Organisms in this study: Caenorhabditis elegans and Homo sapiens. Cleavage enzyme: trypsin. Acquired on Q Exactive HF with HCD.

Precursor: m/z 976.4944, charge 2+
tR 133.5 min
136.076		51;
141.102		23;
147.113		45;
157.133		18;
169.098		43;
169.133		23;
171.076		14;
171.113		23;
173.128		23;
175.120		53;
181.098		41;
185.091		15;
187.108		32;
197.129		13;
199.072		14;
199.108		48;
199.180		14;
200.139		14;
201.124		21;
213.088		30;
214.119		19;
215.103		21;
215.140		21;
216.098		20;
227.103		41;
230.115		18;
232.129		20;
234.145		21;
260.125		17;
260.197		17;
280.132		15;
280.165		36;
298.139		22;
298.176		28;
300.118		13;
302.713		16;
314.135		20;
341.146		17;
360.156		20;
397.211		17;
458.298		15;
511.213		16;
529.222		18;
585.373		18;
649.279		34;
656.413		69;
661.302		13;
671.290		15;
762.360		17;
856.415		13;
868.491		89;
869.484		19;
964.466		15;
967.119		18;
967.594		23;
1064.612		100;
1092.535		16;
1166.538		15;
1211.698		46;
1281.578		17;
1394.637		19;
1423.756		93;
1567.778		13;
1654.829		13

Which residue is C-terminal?
Arginine, i.e. R.

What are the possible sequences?
APESGSPDFPVPDAPLTVR (confident)

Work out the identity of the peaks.
- 1064.612: y10
- 1423.756: y13
- 868.491: y8
- 656.413: y6
- 175.120: y1
- 1211.698: y11
- 169.098: b2
- 141.102: a2
- 298.139: b3
- 314.135: internal-PES
- 360.156: internal-PDF
- 529.222: b6
- 585.373: y5
- 397.211: internal-DAPL
- 511.213: b6-H2O
- 280.132: b3-H2O
- 300.118: internal-SPD
- 1654.829: y16